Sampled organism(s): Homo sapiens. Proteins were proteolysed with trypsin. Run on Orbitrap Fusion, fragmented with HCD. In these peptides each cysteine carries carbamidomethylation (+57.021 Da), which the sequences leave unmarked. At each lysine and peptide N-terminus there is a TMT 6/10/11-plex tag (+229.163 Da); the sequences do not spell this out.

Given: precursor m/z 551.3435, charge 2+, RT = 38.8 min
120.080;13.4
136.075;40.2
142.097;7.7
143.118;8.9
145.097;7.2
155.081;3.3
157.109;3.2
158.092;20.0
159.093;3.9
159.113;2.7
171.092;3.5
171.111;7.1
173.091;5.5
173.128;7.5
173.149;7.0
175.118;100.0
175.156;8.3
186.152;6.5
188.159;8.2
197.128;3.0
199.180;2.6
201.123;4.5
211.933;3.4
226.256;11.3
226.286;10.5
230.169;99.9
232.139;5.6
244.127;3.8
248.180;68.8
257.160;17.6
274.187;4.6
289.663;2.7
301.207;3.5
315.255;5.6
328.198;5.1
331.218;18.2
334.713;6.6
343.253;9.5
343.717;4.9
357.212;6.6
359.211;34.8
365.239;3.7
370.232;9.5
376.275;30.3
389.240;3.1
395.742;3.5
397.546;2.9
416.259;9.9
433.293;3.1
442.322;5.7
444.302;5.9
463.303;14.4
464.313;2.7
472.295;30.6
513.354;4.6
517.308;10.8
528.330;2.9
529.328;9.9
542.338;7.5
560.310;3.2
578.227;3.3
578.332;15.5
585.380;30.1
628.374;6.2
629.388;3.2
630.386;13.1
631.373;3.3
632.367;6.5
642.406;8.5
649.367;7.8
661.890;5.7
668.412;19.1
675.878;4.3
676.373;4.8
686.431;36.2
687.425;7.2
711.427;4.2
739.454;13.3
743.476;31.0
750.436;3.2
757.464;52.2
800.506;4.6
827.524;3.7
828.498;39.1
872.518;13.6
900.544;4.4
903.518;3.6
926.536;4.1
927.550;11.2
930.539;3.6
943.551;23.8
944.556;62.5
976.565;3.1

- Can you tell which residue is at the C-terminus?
  R = arginine.

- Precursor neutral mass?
  1100.672 Da, obtained as 2 × (m/z − 1.00728).

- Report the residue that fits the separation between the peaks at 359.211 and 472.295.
  A residue mass of 113.084, that of leucine or isoleucine (L/I), matches the observed gap of 113.084.

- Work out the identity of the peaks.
  y1 +R = 175.118; y2 +V = 274.187; y4 +AA = 416.259; y5 +T = 517.308; y6 +L = 630.386; y7 +L = 743.476; b1 +E = 359.211; b2 +L = 472.295; b3 +L = 585.380; b4 +T = 686.431; b5 +A = 757.464; b6 +A = 828.498; y1-H2O = 157.109; y1-NH3 = 158.092; y2-NH3 = 257.160; y3-NH3 = 328.198; b4-H2O = 668.412; b5-H2O = 739.454; a1 = 331.218; a2 = 444.302; a6 = 800.506; precursor-H2O++ = 542.338; AV-CO internal = 143.118; TA-CO internal = 145.097; TA-H2O internal = 155.081; AV internal = 171.111; TA internal = 173.091; TAA internal = 244.127; LTAA internal = 357.212; tag ion = 230.169

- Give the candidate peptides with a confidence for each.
  ELLTAAVR
Confidence: confident
Not ruled out: none

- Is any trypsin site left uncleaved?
  Missed cleavages: none.

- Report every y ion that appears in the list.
  y1, y2, y4, y5, y6 and y7.

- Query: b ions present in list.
  b1, b2, b3, b4, b5 and b6.